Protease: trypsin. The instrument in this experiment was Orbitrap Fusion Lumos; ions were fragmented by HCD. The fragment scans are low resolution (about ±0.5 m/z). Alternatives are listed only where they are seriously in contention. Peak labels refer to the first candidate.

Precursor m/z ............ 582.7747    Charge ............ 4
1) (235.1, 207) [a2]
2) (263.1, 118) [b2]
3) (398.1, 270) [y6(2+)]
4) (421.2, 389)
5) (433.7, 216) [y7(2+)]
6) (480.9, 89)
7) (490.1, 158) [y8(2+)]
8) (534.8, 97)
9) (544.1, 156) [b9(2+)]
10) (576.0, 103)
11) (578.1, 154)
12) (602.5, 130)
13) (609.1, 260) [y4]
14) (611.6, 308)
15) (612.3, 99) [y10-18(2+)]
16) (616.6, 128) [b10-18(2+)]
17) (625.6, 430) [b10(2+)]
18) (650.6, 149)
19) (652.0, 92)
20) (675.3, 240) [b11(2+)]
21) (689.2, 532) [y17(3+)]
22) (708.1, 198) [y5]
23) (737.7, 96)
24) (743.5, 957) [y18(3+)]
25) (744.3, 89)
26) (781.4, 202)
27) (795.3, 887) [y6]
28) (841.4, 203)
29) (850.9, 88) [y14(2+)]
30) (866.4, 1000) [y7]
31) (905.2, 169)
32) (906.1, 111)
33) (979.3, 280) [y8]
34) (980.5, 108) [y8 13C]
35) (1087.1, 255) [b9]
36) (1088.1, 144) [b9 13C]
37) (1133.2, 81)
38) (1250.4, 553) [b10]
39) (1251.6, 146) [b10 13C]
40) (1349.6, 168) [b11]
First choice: VYDLHGSC(nem)SYVLASVC(nem)HPK
Match probability: 99%
Other contenders: none
Modified residues: N-ethylmaleimide on C8 and N-ethylmaleimide on C16; Calculated mass: 2327.0715 Da; Error: -0.8 ppm; Species: Mus musculus